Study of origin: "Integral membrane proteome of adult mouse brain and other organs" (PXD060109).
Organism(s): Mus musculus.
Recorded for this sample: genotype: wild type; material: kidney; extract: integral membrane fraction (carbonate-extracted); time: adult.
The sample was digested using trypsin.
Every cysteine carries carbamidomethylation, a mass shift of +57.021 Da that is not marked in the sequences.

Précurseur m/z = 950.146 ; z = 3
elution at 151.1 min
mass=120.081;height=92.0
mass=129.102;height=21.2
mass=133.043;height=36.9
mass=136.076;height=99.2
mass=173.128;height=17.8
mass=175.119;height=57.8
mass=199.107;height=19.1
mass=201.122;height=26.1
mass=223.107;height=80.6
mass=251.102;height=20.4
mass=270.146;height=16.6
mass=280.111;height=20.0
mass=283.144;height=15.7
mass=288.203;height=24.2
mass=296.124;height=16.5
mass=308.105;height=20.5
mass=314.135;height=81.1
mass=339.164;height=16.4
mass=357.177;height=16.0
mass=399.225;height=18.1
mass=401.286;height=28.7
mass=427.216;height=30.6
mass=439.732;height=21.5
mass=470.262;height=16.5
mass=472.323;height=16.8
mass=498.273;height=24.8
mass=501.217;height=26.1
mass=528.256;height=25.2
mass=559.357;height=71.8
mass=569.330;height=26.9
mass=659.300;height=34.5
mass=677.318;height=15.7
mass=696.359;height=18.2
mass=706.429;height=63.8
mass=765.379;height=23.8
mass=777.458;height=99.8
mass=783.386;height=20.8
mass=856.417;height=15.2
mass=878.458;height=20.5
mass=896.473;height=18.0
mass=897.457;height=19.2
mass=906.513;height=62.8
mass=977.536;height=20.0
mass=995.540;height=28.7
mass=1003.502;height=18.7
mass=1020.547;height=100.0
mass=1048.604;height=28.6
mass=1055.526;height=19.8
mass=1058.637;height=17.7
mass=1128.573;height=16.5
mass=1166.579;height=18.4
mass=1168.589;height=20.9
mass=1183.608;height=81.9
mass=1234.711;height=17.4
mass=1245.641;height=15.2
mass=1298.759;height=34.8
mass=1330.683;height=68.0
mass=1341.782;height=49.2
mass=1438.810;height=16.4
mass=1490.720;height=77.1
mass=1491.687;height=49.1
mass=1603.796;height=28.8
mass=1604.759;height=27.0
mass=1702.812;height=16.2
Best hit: SYPTDLPTASIVICFYNEAFSALLR 99%
Modified residues: only the fixed ones; Intensity explained: 69%; Bonds covered: 15 of 24; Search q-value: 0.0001; Source protein: Polypeptide N-acetylgalactosaminyltransferase 11 (Galnt11, Q921L8); Protein positions: 145-169; Species: Mus musculus; Measured neutral mass: 2847.416 Da; Residues whose order the peaks leave open: S1-Y2, P3-L6, P7-V12
Fragment matches: imm F (120.081), imm C(cam) (133.043), imm Y (136.076), int SI-CO (173.128), y1 (175.119), int PT (199.107), int SI (201.122), a2 (223.107), b2 (251.102), int PTA (270.146), int CF-CO (280.111), y2 (288.203), int PTD-H2O (296.124), int CF (308.105), int PTD (314.135), int PTAS (357.177), y3 (401.286), int PTDL (427.216), int PTASI (470.262), y4 (472.323), y5 (559.357), int PTASIV (569.330), b6-H2O (659.300), b6 (677.318), y6 (706.429), y7 (777.458), y8 (906.513), y9 (1020.547), b11-H2O (1128.573), y10-NH3 (1166.579), y10 (1183.608), b12 (1245.641), y11 (1330.683), y12 (1490.720), y13 (1603.796)